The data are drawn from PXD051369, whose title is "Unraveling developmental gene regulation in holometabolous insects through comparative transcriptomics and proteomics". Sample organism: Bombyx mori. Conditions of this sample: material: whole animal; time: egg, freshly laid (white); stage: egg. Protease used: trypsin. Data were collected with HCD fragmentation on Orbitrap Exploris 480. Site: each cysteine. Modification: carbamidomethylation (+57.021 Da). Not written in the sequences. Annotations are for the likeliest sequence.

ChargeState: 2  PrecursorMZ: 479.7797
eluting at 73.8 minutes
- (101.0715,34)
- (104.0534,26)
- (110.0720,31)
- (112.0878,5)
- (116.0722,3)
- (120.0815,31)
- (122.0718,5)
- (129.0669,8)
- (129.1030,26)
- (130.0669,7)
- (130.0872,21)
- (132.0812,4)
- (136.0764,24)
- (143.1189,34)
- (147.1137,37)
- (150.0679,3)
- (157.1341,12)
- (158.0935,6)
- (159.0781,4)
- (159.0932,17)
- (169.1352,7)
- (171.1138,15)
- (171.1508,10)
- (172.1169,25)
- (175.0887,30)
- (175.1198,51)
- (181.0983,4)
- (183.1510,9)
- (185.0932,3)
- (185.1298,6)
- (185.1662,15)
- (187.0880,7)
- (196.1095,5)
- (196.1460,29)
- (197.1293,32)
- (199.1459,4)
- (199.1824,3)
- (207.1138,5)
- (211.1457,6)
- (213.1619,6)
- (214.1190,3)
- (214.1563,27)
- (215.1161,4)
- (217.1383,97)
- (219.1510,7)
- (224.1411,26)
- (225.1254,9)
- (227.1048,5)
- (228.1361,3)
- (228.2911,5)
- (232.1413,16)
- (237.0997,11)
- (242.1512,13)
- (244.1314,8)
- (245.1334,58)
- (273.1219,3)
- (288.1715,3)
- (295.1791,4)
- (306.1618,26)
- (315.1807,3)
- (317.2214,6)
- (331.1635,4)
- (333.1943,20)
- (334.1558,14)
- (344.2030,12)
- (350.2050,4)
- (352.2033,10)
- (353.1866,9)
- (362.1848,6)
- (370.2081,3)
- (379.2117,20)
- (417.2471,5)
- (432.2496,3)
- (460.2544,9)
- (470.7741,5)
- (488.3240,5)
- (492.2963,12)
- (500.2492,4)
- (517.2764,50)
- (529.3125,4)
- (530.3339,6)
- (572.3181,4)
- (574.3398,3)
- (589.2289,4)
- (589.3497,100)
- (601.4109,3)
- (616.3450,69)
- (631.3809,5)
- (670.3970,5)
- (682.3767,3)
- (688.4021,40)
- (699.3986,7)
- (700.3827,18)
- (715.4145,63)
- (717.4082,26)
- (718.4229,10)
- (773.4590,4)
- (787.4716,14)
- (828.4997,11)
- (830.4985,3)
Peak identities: 175.1198 y1+ +R | 232.1413 y2+ +G | 379.2117 y3+ +F | 492.2963 y4+ +L | 589.3497 y5+ +P | 295.1791 y5++ | 717.4082 y6+ +Q | 830.4985 y7+ +L | 242.1512 b2+ +QL | 370.2081 b3+ +Q | 158.0935 y1-NH3+ | 215.1161 y2-NH3+ | 362.1848 y3-NH3+ | 572.3181 y5-NH3+ | 700.3827 y6-NH3+ | 224.1411 b2-H2O+ | 225.1254 b2-NH3+ | 352.2033 b3-H2O+ | 353.1866 b3-NH3+ | 101.0715 a1+ | 214.1563 a2+ | 470.7741 p-H2O++ | 112.0878 R-NH3 immonium | 120.0815 F immonium
Candidates:
* QLQPLFGR [0.99]
Modified residues: none | Formula: C44H71N13O11 | Precursor mass error: +5.5 ppm | Explained intensity: 29% | Taxon: Bombyx mori